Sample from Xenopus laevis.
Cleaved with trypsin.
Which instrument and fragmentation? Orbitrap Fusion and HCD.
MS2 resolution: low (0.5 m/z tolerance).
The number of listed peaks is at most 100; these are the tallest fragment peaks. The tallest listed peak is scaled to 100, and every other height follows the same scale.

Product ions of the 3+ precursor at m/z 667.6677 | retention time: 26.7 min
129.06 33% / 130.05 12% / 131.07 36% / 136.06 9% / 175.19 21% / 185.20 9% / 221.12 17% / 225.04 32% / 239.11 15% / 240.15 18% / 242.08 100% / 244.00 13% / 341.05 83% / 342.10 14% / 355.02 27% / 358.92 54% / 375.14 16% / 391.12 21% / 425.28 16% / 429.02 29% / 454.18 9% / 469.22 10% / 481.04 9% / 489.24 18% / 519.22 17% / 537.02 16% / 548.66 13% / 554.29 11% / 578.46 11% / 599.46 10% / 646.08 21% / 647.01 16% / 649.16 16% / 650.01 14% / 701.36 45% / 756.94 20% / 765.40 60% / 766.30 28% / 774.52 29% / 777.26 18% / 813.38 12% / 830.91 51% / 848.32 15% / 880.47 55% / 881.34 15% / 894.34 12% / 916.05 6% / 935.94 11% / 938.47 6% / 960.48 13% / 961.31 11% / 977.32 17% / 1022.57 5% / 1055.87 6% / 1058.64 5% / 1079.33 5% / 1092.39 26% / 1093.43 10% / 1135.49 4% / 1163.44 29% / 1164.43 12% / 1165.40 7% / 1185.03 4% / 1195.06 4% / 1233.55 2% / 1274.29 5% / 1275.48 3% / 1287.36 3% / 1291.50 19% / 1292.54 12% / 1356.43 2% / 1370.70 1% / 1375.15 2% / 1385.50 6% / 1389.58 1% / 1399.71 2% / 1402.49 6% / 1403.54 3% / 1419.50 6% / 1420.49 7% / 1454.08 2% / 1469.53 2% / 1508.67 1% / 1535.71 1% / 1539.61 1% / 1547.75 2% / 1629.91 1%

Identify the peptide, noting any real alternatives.
IQVLQQQADEAEEKSER, very high

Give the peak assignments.
175.19 y1+ +R, 391.12 y3+ +SE, 519.22 y4+ +K, 777.26 y6+ +EE, 848.32 y7+ +A, 977.32 y8+ +E, 489.24 y8++, 1092.39 y9+ +D, 1163.44 y10+ +A, 1291.50 y11+ +Q, 646.08 y11++, 1419.50 y12+ +Q, 1547.75 y13+ +Q, 774.52 y13++, 830.91 y14++ +L, 880.47 y15++ +V, 242.08 b2+ +IQ, 341.05 b3+ +V, 454.18 b4+ +L, 1402.49 y12-NH3+, 701.36 y12-H2O++, 765.40 y13-H2O++, 225.04 b2-NH3+, 1135.49 b10-H2O+, 554.29 a5+ or y14+++, 1093.43 y9+ isotope, 1164.43 y10+ isotope, 1292.54 y11+ isotope, 1403.54 y12-NH3+ isotope

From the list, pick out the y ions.
y1, y3, y4, y6, y7, y8, y9, y10, y11, y12, y13, y14 and y15.